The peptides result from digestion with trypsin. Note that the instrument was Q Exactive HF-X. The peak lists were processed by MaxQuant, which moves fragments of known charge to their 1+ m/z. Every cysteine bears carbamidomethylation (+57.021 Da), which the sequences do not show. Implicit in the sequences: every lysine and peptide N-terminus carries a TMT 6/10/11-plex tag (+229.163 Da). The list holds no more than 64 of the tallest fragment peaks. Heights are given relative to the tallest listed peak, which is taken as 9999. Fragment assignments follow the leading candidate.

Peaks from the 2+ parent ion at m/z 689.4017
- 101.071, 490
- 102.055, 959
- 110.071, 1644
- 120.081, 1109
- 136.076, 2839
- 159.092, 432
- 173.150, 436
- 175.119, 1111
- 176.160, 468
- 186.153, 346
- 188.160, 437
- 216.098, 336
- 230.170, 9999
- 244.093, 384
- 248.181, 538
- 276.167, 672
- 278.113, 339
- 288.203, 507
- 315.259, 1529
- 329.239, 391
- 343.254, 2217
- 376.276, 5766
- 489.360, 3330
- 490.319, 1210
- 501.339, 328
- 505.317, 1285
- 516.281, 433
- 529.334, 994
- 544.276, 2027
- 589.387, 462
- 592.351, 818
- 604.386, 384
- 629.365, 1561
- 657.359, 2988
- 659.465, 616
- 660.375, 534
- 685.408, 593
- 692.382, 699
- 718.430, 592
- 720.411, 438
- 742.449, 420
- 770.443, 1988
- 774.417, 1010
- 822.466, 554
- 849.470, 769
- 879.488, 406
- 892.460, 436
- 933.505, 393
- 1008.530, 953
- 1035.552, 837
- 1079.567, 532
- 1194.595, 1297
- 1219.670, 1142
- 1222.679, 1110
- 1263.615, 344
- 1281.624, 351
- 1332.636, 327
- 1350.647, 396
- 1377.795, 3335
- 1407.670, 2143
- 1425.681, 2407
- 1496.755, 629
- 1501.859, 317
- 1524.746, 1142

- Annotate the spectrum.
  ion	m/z
y1	376.276
y2	505.317
y3	604.386
y4	718.430
y5	849.470
y6	1035.552
b1	343.254
b2	529.334
b3	660.375
b4	774.417
a1	315.259
a2	501.339
prec	1377.795
E immonium	102.055
W immonium	159.092
cleaved tag	230.170

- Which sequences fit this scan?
  1. LWMNVEK: 99%